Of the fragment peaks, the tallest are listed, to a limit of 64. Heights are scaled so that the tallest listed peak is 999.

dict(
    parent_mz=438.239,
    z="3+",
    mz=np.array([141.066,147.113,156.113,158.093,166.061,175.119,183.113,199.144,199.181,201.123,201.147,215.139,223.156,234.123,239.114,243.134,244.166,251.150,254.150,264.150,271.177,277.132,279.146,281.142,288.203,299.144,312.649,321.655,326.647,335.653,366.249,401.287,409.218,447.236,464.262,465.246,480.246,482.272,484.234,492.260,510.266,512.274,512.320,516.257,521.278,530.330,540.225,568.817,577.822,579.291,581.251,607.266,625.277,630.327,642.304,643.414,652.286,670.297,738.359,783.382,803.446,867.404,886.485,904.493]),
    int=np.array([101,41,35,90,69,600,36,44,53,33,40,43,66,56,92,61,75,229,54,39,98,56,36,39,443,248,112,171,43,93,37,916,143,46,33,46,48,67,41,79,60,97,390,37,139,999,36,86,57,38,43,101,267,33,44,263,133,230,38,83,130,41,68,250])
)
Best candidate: [Carbamidomethyl]-TLHTC[Carbamidomethyl]LELLR
Est. probability: 0.90
Alternatives: none in contention
Modified residues: carbamidomethylation on the N-terminus and carbamidomethylation on C5
Chemical formula: C56H97N17O17S
Intensity explained: 75%
Bonds covered: 9 of 9
Species: Homo sapiens
Precursor neutral mass: 1311.695 Da
Interpreted peaks: 175.119 = y1, 288.203 = y2, 401.287 = y3, 201.147 = y3 2+, 530.330 = y4, 643.414 = y5, 803.446 = y6, 904.493 = y7, 521.278 = y8 2+, 577.822 = y9 2+, 409.218 = b3, 510.266 = b4, 670.297 = b5, 335.653 = b5 2+, 783.382 = b6, 158.093 = y1-NH3, 271.177 = y2-NH3, 512.320 = y4-H2O, 886.485 = y7-H2O, 512.274 = y8-H2O 2+, 568.817 = y9-H2O 2+, 254.150 = b2-H2O, 492.260 = b4-H2O, 652.286 = b5-H2O, 326.647 = b5-H2O 2+, 244.166 = a2, 482.272 = a4, 642.304 = a5, 215.139 = internal-LE-CO, 223.156 = internal-LH-CO, 239.114 = internal-HT, 243.134 = internal-LE, 251.150 = internal-LH

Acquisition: Source species: Homo sapiens. The sample: material: purified recombinant MRN complex with ATM and DNA; strain: Expi293F (expression host); treatment: BS3 crosslinking with 80 bp dsDNA, ATP and ATM; extract: in-gel trypsin digest. Proteolysis: trypsin. Mass spectrometer: Orbitrap Exploris 480. Peaks come from MaxQuant's processed lists, in which most multiply charged fragments are given as 1+.